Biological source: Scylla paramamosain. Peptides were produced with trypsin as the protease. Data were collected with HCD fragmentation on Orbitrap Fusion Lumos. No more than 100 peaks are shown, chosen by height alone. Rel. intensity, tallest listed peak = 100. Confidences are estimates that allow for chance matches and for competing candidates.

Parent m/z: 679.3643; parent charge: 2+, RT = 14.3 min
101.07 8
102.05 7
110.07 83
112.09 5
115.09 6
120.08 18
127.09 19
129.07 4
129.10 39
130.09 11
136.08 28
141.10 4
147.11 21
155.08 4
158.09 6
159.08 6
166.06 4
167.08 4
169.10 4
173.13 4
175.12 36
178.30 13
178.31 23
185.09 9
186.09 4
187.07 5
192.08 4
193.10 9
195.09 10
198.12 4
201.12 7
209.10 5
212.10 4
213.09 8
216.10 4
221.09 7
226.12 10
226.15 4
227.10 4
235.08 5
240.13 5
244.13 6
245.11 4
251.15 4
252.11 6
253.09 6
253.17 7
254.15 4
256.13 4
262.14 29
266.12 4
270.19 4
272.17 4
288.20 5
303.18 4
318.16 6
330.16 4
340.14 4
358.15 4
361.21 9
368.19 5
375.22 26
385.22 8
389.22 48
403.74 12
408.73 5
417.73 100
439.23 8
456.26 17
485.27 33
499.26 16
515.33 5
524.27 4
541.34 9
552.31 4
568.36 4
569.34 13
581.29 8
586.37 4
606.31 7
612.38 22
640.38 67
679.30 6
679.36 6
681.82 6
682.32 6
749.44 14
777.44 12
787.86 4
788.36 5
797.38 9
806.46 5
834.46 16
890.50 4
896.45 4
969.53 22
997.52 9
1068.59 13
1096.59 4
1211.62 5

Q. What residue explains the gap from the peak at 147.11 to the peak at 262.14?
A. The difference is 115.03, which corresponds to aspartate (D), residue mass 115.03.

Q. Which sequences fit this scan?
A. IRDAIAHGYVDK, probability 0.99

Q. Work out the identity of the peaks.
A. 147.11 = y1; 262.14 = y2; 361.21 = y3; 524.27 = y4; 581.29 = y5; 270.19 = b2; 385.22 = b3; 456.26 = b4; 569.34 = b5; 640.38 = b6; 777.44 = b7; 389.22 = b7^2+; 834.46 = b8; 417.73 = b8^2+; 997.52 = b9; 499.26 = b9^2+; 1096.59 = b10; 1211.62 = b11; 606.31 = b11^2+; 129.10 = y1-H2O; 130.09 = y1-NH3; 244.13 = y2-H2O; 245.11 = y2-NH3; 253.17 = b2-NH3; 368.19 = b3-NH3; 439.23 = b4-NH3; 552.31 = b5-NH3; 408.73 = b8-H2O^2+; 541.34 = a5; 612.38 = a6; 749.44 = a7; 806.46 = a8; 969.53 = a9; 1068.59 = a10; 679.36 = p^2+; 159.08 = int. DA-CO; 187.07 = int. DA; 193.10 = int. GY-CO; 195.09 = int. HG; 209.10 = int. AH; 221.09 = int. GY; 266.12 = int. AHG; 358.15 = int. HGY; 110.07 = immonium H; 112.09 = immonium R-NH3; 136.08 = immonium Y